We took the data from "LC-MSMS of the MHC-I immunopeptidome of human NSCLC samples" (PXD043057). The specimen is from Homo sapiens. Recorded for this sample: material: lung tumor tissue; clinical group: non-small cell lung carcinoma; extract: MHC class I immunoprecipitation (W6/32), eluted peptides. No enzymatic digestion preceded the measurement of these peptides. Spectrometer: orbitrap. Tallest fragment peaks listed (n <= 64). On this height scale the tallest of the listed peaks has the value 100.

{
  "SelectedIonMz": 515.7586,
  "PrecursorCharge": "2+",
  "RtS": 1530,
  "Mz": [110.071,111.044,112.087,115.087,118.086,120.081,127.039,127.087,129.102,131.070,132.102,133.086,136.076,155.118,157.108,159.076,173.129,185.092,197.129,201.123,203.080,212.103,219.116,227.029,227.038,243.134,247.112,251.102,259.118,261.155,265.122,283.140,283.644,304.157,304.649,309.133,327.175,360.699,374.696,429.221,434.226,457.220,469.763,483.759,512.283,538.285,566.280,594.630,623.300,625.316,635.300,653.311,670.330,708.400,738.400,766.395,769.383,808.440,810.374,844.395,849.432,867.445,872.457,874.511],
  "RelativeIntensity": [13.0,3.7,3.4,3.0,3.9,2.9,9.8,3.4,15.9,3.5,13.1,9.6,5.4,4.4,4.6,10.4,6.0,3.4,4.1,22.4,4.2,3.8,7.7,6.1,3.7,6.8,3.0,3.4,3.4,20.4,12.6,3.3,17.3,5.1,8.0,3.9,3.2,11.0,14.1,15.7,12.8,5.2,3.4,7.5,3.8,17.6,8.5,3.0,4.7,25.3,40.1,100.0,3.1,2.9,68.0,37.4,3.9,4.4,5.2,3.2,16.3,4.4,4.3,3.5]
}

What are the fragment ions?
653.311  b6
738.400  a7
635.300  b6-18
766.395  b7
625.316  a6
201.123  y2-64
538.285  a5
283.644  b5^2
849.432  b8-64
429.221  b4
374.696  b7-18^2
110.071  imm(H)
265.122  y2
159.076  b2
566.280  b5
483.759  p-64^2
457.220  b8^2
808.440  y7-64
118.086  y1
112.087  imm(R-17)
247.112  y2-18

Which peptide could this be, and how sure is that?
1) SANRHSLM(ox)V (very high)

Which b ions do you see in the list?
b2, b4, b5, b6, b7 and b8.

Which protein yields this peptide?
Transcription factor 4 (TCF4, P15884), residues 443 to 451.

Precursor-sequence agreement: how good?
m/z calculated: 515.7586. Resulting error: +0.1 ppm.

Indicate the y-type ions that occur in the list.
y1 and y2.